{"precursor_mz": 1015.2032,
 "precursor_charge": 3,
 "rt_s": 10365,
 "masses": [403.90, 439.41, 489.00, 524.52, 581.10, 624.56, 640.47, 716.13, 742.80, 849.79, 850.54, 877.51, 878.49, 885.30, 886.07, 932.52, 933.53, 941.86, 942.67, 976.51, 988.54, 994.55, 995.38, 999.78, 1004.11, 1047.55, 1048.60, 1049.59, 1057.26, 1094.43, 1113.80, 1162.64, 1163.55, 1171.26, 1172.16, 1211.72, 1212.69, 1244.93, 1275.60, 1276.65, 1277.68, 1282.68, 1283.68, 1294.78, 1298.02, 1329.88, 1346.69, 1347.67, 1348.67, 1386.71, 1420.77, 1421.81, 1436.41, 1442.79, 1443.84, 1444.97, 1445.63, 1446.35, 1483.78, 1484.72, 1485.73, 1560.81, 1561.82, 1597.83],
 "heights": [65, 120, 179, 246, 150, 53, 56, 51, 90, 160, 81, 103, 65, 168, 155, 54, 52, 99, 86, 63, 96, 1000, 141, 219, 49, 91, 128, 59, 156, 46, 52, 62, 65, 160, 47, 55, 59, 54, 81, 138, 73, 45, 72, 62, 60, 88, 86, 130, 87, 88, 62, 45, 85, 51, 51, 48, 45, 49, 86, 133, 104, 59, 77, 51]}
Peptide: [TMTpro]-DDEAAAVALSSLIHALDDLDM[Oxidation]VAIVR
Match probability: 0.90
Mods: a TMTpro tag on the N-terminus and oxidation on M21; Elemental formula: C125[13C]7H220N32[15N]2O45S; Theoretical neutral mass: 3042.5868 Da; Precursor error: +0.3 ppm; Intensity explained: 27%; Protein's organism: Homo sapiens; Observed mass: 3042.588 Da; Stretches of unproven order: D1-A6, A8-I13, L19-R26
Assigned peaks: b6++ (439.41), b7++ (489.00), y9++ or b8++ (524.52), y13++ (742.80), b14++ (849.79), b6 (877.51), b6 13C (878.49), b15++ (885.30), y8 (932.52), b16++ (941.86), b7 (976.51), y9 or b8 (1047.55), y10 (1162.64), y11 (1275.60), y12 (1346.69), y13 (1483.78), b13 (1560.81)

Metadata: The sample under study is from Homo sapiens. Conditions of this sample: strain: HEK293T; material: cultured cells; extract: AHA-labelled newly synthesized proteins, streptavidin enrichment. The enzyme used for digestion was trypsin. Spectra were recorded on Orbitrap Fusion Lumos using CID fragmentation. MS2 resolution: low (0.5 m/z tolerance).